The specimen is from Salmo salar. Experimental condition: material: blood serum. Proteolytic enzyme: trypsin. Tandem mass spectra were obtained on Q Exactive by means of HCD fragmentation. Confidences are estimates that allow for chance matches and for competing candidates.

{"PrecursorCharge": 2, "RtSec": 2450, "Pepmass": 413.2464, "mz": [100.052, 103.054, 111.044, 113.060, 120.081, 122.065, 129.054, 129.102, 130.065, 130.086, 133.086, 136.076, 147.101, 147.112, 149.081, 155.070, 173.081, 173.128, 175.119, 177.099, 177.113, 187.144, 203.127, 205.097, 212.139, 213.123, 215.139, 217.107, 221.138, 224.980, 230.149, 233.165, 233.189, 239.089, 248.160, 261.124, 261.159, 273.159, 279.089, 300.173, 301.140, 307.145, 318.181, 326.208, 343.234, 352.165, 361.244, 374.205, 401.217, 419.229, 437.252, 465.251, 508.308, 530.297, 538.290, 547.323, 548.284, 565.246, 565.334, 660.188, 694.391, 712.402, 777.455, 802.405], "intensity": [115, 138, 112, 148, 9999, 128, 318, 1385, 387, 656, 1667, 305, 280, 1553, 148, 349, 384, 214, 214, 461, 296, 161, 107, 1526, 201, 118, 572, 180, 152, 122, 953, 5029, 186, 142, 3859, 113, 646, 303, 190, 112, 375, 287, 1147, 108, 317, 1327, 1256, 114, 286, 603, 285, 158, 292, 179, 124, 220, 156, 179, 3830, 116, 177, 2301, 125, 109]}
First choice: LFGFLTK
Estimated probability: 99%
PTMs: none; Molecular formula: C42H64N8O9; Monoisotopic mass: 824.4796 Da; Mass error: -1.7 ppm; Precursor neutral mass: 824.478 Da
Interpreted peaks: {"F immonium": 120.08, "y1-H2O": 129.10, "y1-NH3": 130.09, "y1": 147.11, "internal LT-CO": 187.14, "internal FG": 205.10, "internal LT": 215.14, "y2-H2O": 230.15, "a2": 233.17, "y2": 248.16, "b2": 261.16, "b3-H2O": 300.17, "b3": 318.18, "y3-H2O": 343.23, "internal FGF": 352.17, "y3": 361.24, "internal GFLT": 419.23, "a4": 437.25, "b4": 465.25, "y4": 508.31, "y5-H2O": 547.32, "y5": 565.33, "y6-H2O": 694.39, "y6": 712.40}